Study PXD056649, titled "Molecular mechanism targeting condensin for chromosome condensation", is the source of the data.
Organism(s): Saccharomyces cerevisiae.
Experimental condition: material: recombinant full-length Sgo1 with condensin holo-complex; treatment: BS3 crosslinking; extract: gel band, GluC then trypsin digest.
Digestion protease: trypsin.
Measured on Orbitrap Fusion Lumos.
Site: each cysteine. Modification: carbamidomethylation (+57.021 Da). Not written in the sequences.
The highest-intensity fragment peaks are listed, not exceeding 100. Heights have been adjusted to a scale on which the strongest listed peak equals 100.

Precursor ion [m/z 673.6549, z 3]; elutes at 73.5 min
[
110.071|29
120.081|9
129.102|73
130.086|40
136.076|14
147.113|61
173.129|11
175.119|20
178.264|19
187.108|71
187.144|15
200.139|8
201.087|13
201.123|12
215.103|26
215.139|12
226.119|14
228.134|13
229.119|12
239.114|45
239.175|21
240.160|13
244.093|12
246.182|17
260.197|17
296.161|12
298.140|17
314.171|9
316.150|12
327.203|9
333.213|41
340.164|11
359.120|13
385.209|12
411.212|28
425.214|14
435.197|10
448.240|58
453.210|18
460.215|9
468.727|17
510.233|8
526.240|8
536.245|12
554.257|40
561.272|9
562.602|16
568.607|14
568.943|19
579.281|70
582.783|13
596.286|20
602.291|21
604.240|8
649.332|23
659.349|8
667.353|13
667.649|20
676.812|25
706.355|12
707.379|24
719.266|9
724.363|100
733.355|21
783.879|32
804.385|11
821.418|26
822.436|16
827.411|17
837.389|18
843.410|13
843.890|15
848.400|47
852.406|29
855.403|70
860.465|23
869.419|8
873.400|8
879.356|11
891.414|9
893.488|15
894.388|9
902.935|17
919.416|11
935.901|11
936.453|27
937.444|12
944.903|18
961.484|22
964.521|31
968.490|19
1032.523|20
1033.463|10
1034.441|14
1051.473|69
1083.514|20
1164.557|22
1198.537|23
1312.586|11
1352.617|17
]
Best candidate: DVTHTLGMLDDNKMDSVK (prob. 99%)
Formula: C83H139N23O31S2 | Theoretical neutral mass: 2017.9449 Da | Intensity explained: 73% | From protein: Structural maintenance of chromosomes protein 4 (SMC4, Q12267) | Location: 1121-1138 | Taxon: Saccharomyces cerevisiae | Order not shown by the fragments: D1-V2
Fragment annotation: b7 (724.363) | y1-H2O (129.102) | a2 (187.108) | b8 (855.403) | y5 (579.281) | y9 (1051.473) | y1 (147.113) | y4 (448.240) | TH internal (239.114) | y3 (333.213) | b5 (554.257) | y1-NH3 (130.086) | y14++ (783.879) | y15++ (852.406) | imm. H (110.071) | y7++ (411.212) | y8 (936.453) | b2 (215.103) | y7 (821.418) | y12++ (676.812) | y6 (707.379) | b6-H2O (649.332) | b11 (1198.537) | y10 (1164.557) | y13++ (733.355) | y16+++ (602.291) | b10 (1083.514) | parent-H2O+++ (667.649) | y15+++ iso1 (568.943) | b9 (968.490) | b4 (453.210) | b8-H2O (837.389) | b3-H2O (298.140) | y2 (246.182) | y8++ (468.727) | y12 (1352.617) | y16++ (902.935) | a8 (827.411) | TL-CO internal (187.144) | y15+++ (568.607) | a4 (425.214) | y9-NH3 (1034.441) | y15-H2O++ (843.410) | y10++ (582.783) | VT internal (201.123) | b7-H2O (706.355) | b5-H2O (536.245) | b3 (316.150) | LD internal (229.119) | TL internal (215.139) | y7-NH3 (804.385) | VT-CO internal (173.129) | b12 (1312.586) | y8-NH3 (919.416) | THT internal (340.164) | b4-H2O (435.197) | y9-H2O (1033.463) | y5-H2O (561.272) | y8-NH3++ (460.215) | y9++ (526.240)